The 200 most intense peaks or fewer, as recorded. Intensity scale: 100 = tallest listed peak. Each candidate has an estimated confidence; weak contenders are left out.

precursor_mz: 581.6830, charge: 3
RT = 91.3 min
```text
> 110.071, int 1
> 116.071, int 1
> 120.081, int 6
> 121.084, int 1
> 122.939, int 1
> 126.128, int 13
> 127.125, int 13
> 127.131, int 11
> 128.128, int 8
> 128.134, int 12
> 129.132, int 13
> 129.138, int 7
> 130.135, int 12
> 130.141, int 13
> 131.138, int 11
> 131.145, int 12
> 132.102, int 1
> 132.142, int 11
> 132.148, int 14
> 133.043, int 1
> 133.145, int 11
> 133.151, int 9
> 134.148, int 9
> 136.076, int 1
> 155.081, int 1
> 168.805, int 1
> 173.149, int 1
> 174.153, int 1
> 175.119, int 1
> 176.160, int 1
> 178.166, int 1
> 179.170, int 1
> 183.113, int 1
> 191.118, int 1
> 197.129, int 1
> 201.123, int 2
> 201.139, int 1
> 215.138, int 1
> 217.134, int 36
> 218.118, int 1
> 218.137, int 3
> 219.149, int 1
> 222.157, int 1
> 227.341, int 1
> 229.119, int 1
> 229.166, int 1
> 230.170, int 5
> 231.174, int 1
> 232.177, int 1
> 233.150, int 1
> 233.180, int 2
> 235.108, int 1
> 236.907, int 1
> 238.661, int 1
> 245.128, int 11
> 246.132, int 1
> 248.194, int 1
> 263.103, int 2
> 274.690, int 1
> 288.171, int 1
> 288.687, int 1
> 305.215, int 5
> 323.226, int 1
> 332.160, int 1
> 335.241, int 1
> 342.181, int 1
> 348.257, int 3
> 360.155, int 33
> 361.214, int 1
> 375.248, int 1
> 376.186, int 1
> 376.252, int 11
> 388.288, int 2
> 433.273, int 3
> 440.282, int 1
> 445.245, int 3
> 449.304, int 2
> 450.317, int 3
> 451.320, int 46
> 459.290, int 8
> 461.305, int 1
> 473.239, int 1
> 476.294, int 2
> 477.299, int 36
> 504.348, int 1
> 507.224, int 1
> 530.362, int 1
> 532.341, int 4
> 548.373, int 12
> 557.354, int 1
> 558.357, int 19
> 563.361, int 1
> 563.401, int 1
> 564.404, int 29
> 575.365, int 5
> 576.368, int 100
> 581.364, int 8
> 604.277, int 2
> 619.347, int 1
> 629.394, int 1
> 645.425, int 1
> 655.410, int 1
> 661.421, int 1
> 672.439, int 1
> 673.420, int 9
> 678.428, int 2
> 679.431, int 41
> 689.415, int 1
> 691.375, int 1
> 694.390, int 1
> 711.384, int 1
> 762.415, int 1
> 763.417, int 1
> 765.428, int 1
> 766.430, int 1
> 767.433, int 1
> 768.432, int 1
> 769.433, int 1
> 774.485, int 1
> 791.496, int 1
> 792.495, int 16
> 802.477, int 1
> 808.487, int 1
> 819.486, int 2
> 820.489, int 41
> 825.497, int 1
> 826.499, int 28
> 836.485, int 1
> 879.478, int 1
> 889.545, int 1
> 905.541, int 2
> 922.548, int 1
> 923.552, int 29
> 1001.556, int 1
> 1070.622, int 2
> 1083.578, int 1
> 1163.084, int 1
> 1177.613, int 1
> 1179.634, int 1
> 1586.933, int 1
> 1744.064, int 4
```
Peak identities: 451.320 y(1) +K[TMTpro] | 564.404 y(2) +I | 679.431 y(3) +D | 826.499 y(4) +F | 923.552 y(5) +P | 1070.622 y(6) +F | 376.252 b(1) +[TMTpro]-A | 477.299 b(2) +T | 576.368 b(3) +V | 673.420 b(4) +P | 820.489 b(5) +F | 1179.634 b(8) +PFD | 661.421 y(3)-H2O | 808.487 y(4)-H2O | 905.541 y(5)-H2O | 459.290 b(2)-H2O | 558.357 b(3)-H2O | 655.410 b(4)-H2O | 802.477 b(5)-H2O | 348.257 a(1) | 449.304 a(2) | 548.373 a(3) | 645.425 a(4) | 792.495 a(5) | 183.113 internal TV-H2O | 197.129 internal VP | 201.123 internal TV | 217.134 internal PF-CO | 229.119 internal DI | 235.108 internal FD-CO | 245.128 internal PF | 263.103 internal FD | 342.181 internal PFP | 360.155 internal PFD | 376.186 internal FDI | 445.245 internal TVPF | 473.239 internal PFDI | 507.224 internal FPFD | 604.277 internal PFPFD | 120.081 imm. F | 305.215 cleaved tag | 126.128 reporter ion | 127.125 reporter ion | 127.131 reporter ion | 128.128 reporter ion | 128.134 reporter ion | 129.132 reporter ion | 129.138 reporter ion | 130.135 reporter ion | 130.141 reporter ion | 131.138 reporter ion | 131.145 reporter ion | 132.142 reporter ion | 132.148 reporter ion | 133.145 reporter ion | 133.151 reporter ion | 134.148 reporter ion | 121.084 imm. F 13C | 218.137 internal PF-CO 13C | 246.132 internal PF 13C
Peptide call: [TMTpro]-ATVPFPFDIK[TMTpro] - 99%
Mods: a TMTpro tag on the N-terminus and a TMTpro tag on K10; Chemical formula: C72[13C]14H133N13[15N]4O20; Calculated monoisotopic mass: 1742.0264 Da; Explained intensity: 91%; Backbone bonds with an ion: 9 of 9; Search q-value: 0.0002; From protein: Leucine rich repeat neuronal 6A, isoform CRA_a (Lingo1, A6J4R0); Protein positions: 546-555; Observed mass: 1742.027 Da; Order not fixed by the main ion series: none

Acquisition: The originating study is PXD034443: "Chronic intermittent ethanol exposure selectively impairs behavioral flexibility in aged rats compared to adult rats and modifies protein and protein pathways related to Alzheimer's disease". Sample from Rattus norvegicus. For digestion, trypsin was used. The data come from Q Exactive HF.